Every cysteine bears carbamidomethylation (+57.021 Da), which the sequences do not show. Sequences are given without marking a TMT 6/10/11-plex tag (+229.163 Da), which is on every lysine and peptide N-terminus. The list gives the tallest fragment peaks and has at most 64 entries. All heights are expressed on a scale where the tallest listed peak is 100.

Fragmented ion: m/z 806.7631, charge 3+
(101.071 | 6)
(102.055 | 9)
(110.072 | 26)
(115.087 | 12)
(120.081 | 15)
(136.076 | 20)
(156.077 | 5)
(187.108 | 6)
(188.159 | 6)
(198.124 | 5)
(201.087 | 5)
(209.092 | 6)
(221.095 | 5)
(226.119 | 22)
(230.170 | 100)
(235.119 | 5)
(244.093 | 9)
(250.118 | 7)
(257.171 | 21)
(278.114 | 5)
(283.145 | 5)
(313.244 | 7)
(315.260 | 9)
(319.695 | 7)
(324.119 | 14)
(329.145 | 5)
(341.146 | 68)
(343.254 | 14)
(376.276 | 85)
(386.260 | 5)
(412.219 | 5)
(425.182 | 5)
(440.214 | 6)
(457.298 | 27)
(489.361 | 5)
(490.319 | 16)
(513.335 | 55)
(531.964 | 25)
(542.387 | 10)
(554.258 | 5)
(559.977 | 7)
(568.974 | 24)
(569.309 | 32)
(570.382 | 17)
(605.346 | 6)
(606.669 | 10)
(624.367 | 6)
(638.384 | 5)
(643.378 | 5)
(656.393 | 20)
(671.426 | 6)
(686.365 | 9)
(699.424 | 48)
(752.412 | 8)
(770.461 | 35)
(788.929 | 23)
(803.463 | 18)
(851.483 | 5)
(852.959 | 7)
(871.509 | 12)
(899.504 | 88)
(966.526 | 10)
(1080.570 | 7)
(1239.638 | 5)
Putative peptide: INLEAEPQDVNYFE(me)HK [high]
Modified residues: methylation on E14
Elemental formula: C104[13C]8H170N24[15N]2O33
Mass error: +1.7 ppm
Intensity explained: 75%
Bond coverage: 13 of 15
Protein: PDZ and LIM domain protein 3 (Pdlim3, A0A1B0GSX6)
Species: Mus musculus
Observed mass: 2417.267 Da
Fragment annotation:
y1 376.276
y2 513.335
y2++ 257.171
y3 656.393
y4 803.463
y5 966.526
y6 1080.570
b1 343.254
b2 457.298
b3 570.382
b4 699.424
b5 770.461
b6 899.504
b9 1239.638
y3-H2O 638.384
y3-H2O++ 319.695
a1 315.260
a3 542.387
a4 671.426
a6 871.509
internal-PQ-CO 198.124
internal-EA 201.087
internal-PQ 226.119
internal-QD 244.093
internal-NY-CO 250.118
internal-NY 278.114
internal-DVN 329.145
internal-PQD 341.146
internal-NYF 425.182
internal-PQDV 440.214
internal-PQDVN 554.258
imm Q 101.071
imm E 102.055
imm H 110.072
imm F 120.081
imm Y 136.076
cleaved tag 230.170

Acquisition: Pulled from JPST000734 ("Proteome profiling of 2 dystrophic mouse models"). The sample is from Mus musculus. The sample: strain: C57BL/6 background; material: tibialis anterior muscle; health: mixed: healthy and Duchenne muscular dystrophy models; multiplexed genotypes: wild type, mdx, mdx52 (3 mice each); fraction: IEF fraction 66. Proteolysis: trypsin. Instrument used: Q Exactive. Fragmentation used: HCD.